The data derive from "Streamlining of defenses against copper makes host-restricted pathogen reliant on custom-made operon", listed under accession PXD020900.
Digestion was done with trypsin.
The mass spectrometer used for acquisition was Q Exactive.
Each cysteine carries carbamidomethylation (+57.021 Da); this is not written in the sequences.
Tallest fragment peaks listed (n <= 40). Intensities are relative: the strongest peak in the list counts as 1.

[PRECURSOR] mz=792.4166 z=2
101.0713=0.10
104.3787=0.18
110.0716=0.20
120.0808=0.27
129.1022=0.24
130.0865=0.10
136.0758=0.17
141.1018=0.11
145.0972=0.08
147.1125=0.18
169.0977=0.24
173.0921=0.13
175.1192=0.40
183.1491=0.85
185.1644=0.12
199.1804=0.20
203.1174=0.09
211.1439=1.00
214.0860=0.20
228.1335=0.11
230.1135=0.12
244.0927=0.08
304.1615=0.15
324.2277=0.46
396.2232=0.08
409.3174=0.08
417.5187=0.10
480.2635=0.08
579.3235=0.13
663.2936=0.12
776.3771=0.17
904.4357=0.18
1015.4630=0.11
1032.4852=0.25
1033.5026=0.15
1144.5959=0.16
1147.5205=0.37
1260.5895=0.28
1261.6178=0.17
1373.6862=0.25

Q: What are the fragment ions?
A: 175.1192 y1 +R | 304.1615 y2 +E | 663.2936 y5 +TEE | 776.3771 y6 +L | 904.4357 y7 +Q | 1032.4852 y8 +Q | 1147.5205 y9 +D | 1373.6862 y11 +LL | 211.1439 b2 +PL | 324.2277 b3 +L | 1015.4630 y8-NH3 | 183.1491 a2 | 244.0927 internal-DQ | 101.0713 Imm-Q

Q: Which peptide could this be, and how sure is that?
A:
1) PLLLDQQLTEEER (high, 99%)

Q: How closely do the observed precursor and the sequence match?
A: From the calculated m/z, 792.4174, an error of -1.0 ppm follows.

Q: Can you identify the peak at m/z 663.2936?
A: m/z 663.2936 represents y5, namely the last 5 residues (TEEER), charge 1+.

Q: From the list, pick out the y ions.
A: y1, y2, y5, y6, y7, y8, y9 and y11.